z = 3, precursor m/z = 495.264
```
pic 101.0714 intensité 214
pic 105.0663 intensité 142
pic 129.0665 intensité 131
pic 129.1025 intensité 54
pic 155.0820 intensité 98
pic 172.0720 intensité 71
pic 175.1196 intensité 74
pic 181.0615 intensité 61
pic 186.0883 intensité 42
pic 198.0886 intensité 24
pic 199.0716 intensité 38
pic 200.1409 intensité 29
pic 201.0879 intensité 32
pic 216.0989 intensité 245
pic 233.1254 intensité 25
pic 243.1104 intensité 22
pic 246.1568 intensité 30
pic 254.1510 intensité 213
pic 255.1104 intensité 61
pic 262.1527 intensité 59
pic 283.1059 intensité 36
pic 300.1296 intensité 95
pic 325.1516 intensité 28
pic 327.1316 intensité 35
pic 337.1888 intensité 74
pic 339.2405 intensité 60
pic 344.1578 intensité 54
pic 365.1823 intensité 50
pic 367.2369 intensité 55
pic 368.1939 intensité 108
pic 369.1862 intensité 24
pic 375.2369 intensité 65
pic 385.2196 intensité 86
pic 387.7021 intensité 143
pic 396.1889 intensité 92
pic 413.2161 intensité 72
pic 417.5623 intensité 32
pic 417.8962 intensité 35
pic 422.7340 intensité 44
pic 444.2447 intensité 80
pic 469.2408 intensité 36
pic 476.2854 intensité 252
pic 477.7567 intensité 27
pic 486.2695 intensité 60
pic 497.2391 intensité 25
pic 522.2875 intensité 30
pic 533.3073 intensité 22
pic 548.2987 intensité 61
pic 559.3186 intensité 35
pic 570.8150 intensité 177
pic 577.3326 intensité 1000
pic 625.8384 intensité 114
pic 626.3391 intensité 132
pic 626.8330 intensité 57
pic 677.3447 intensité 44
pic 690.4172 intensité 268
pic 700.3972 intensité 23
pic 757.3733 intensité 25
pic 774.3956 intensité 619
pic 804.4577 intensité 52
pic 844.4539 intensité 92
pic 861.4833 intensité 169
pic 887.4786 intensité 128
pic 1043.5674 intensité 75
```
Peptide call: SQQPGVLPENMKR
Reliability: 99%
Mods: none
Molecular formula: C62H106N20O20S
Calculated mass: 1482.7613 Da
Cleavages seen: 8 of 12
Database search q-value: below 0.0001
Observed mass: 1482.770 Da
Order not fixed by the main ion series: S1-Q2, G5-V6, N10-K12
Explained peaks: y6 at 774.3956; b2 at 216.0989; imm(Q) at 101.0714; int PGV at 254.1510; y10 2+ at 570.8150; y6 2+ at 387.7021; y11-H2O 2+ iso1 at 626.3391; y7 at 887.4786; y11-H2O 2+ at 625.8384; y7 2+ at 444.2447; y9 at 1043.5674; y1 at 175.1196; y4 at 548.2987; int PGVL at 367.2369; b3 at 344.1578; y5 at 677.3447; b2-NH3 at 199.0716; b3-NH3 at 327.1316; y9 2+ at 522.2875; y6-NH3 at 757.3733; b2-H2O at 198.0886
Further peaks fit a co-eluting peptide: GAGNITTLSR/2 at m/z 495.28, with b2 at 129.0665; b3 at 186.0883; y2 at 262.1527; b4 at 300.1296; y3 at 375.2369; b5 at 413.2161; y4 at 476.2854; y5 at 577.3326; y6 at 690.4172; y7 at 804.4577; y8 at 861.4833

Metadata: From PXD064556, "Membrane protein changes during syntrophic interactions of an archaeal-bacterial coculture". The study covers Nitratidesulfovibrio vulgaris str. Hildenborough and Methanococcus maripaludis S2. Sample conditions: material: whole cells; medium: CCMA medium, anaerobic, 37 °C; time: stationary phase. Enzyme used for proteolysis: trypsin. Peptides were fragmented with HCD and the spectra were recorded on Orbitrap Exploris 480.